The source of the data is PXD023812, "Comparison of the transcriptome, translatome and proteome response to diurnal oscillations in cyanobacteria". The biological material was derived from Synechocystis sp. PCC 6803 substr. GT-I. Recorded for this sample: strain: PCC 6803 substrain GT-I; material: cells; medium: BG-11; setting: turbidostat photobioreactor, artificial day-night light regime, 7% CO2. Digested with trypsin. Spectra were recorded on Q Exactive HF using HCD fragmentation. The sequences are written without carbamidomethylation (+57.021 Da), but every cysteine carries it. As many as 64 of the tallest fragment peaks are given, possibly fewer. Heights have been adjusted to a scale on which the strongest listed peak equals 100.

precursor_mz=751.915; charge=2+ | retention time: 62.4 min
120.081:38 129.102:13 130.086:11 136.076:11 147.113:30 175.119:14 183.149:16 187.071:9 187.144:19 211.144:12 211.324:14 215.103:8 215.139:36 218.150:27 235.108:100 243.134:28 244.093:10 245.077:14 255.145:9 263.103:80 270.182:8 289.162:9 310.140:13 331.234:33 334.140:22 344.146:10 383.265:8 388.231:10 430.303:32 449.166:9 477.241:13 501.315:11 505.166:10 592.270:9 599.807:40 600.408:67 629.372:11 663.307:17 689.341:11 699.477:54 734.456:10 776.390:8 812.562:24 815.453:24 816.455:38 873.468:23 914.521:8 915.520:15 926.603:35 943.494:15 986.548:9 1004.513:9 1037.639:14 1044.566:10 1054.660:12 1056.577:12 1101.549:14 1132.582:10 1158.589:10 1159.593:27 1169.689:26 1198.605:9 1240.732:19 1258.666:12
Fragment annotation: y1+ at 147.113, y2+ at 218.150, y3+ at 331.234, y4+ at 430.303, y6+ at 600.408, y7+ at 699.477, y8+ at 812.562, y9+ at 926.603, y10+ at 1054.660, y11+ at 1169.689, y12+ at 1240.732, b2+ at 263.103, b3+ at 334.140, b4+ at 449.166, y1-H2O+ at 129.102, y1-NH3+ at 130.086, y10-NH3+ at 1037.639, a2+ at 235.108, internal AD at 187.071, internal DQ at 244.093, internal LVG at 270.182, internal LVGI at 383.265, F immonium at 120.081
Sequences that fit:
1) DFADQNLVGIVLAK [99%]
Elemental formula: C68H111N17O21
Explained intensity: 53%
Protein match: Serine/threonine-protein kinase B (spkB, P74297)
Position in protein: 450-463
Organism: Synechocystis sp.
Measured neutral mass: 1501.815 Da
Order not fixed by the main ion series: D1-F2, G9-I10
Likely also present: ELVDEVWQIVNR (2+, m/z 750.40): y1+ at 175.119, b2+ at 243.134, y2+ at 289.162, y3+ at 388.231, y4+ at 501.315, y5+ at 629.372, y6+ at 815.453, y7+ at 914.521, y9+ at 1158.589